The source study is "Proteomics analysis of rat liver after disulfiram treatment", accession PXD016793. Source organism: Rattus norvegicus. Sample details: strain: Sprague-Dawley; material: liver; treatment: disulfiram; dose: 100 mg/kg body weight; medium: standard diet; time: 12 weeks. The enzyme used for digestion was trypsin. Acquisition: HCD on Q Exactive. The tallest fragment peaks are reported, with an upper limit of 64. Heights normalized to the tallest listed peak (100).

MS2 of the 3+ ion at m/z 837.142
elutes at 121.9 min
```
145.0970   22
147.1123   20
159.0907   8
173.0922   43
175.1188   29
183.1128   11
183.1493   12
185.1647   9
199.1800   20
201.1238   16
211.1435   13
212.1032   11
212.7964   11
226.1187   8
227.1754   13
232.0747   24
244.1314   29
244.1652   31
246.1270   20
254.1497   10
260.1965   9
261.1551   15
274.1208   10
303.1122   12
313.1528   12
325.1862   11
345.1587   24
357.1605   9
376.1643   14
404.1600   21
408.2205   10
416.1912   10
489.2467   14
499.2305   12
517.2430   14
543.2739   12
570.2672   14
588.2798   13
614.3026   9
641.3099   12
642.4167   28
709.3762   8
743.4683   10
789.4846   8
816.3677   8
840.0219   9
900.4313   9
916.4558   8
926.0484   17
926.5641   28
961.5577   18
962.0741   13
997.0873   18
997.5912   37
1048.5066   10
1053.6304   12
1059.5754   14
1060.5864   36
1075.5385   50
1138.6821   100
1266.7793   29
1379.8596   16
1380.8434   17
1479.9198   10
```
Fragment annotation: y1 +K 147.1123, y2 +L 260.1965, y6 642.4167, y7 +T 743.4683, y11 1138.6821, y12 +K 1266.7793, y13 +I 1379.8596, y16^2 +TVV 840.0219, y18^2 +GN[Deamidated] 926.0484, y19^2 +A 961.5577, y20^2 +A 997.0873, y21^2 +L 1053.6304, b2 +TA 173.0922, b3 +A 244.1314, b4 +C[Carbamidomethyl] 404.1600, b5 +L 517.2430, b6 +A 588.2798, b3-H2O 226.1187, b5-H2O 499.2305, b6-H2O 570.2672, b7-H2O 641.3099, a2 145.0970, a4 376.1643, a5 489.2467, int(TV-H2O) 183.1128, int(PL-CO) 183.1493, int(TV) 201.1238, int(PL) 211.1435, int(AC[Carbamidomethyl]) 232.0747, int(C[Carbamidomethyl]L-CO) 246.1270, int(C[Carbamidomethyl]L) 274.1208, int(AAC[Carbamidomethyl]) 303.1122, int(AC[Carbamidomethyl]L) 345.1587, y20^2 13C 997.5912
Hits:
1) TAAC[Carbamidomethyl]LAAGN[Deamidated]TVVIKPAQVTPLTALK 0.95
Formula: C111H193N29O34S
Theoretical neutral mass: 2508.3985 Da
Share of listed intensity explained: 60%
Backbone bonds with an ion: 14 of 24